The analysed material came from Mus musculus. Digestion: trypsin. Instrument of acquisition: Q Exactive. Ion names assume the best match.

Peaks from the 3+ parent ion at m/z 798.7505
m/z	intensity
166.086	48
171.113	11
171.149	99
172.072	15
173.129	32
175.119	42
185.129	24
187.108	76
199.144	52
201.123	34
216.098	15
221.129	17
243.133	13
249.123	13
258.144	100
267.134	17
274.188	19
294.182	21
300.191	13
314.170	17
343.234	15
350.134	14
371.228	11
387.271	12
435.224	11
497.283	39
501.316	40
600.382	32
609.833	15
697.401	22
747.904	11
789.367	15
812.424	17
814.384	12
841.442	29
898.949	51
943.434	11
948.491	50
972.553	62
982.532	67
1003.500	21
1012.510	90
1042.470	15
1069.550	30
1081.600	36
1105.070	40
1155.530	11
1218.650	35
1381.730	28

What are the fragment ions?
y_1+ 175.119; y_4+ 497.283; y_6+ 697.401; y_7+ 812.424; y_9+ 982.532; y_10+ 1081.600; y_11+ 1218.650; y_11++ 609.833; y_12+ 1381.730; y_13++ 747.904; y_18++ 1012.510; b_2+ 187.108; b_3+ 258.144; b_4+ 371.228; y_18-H2O++ 1003.500; a_4+ 343.234; int VA 171.113; int TV-CO 173.129; int AI 185.129; int TV 201.123; int IE 243.133; int AIE 314.170

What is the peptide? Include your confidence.
SVAIEVDGEIYHVGLDTVPQPR
ID confidence: firm
Other possibilities: none close

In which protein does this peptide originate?
Extracellular sulfatase Sulf-2 (Sulf2, Q8CFG0), residues 544 to 565.

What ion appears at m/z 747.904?
You are looking at y_13++ at m/z 747.904, which corresponds to the last 13 residues (IYHVGLDTVPQPR), charge 2+.

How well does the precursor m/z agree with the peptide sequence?
Since the calculated m/z is 798.7482, the error works out to +2.9 ppm.